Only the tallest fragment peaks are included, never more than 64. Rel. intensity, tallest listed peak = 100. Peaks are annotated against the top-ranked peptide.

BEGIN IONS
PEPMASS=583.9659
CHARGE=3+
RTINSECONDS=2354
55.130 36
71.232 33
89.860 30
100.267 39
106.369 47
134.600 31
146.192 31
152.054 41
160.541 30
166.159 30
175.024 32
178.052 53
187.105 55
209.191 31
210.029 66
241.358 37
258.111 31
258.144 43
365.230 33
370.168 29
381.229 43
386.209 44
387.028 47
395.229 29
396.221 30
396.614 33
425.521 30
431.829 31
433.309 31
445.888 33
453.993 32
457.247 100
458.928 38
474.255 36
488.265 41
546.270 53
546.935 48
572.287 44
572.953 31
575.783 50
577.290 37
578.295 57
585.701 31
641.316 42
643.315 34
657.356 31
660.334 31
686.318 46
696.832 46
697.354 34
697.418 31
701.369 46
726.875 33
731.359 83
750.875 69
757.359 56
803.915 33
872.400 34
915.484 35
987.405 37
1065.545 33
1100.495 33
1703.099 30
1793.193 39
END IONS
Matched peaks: 457.247 -> y5, 731.359 -> b15-NH3^2+, 578.295 -> prec-NH3^3+, 757.359 -> y8, 546.270 -> y16^3+, 686.318 -> y7, 386.209 -> y4, 572.287 -> y6, 488.265 -> b9-H2O^2+, 987.405 -> y10, 872.400 -> y9, 1100.495 -> y11
Proposed peptides: {"LHGITKLDDANDAGGPR": 0.99}
PTMs: none
Precursor error: -2.7 ppm
Explained intensity: 25%
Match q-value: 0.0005
Protein match: DNA topoisomerase 2 (CHLRE_01g009250v5, A0A2K3E5A0)
Residues: 445-461
Taxon: Chlamydomonas reinhardtii
Measured neutral mass: 1748.876 Da
Residues the ladder does not order: H2-K6, G14-R17

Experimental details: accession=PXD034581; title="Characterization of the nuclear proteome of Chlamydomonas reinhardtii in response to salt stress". Source organism: Chlamydomonas reinhardtii. Conditions of this sample: strain: CC-503 cw92 mt+; material: cells; extract: nuclear proteins; medium: TAP medium; time: 24 h. Digestion protease: trypsin. The mass spectrometer used for acquisition was maXis.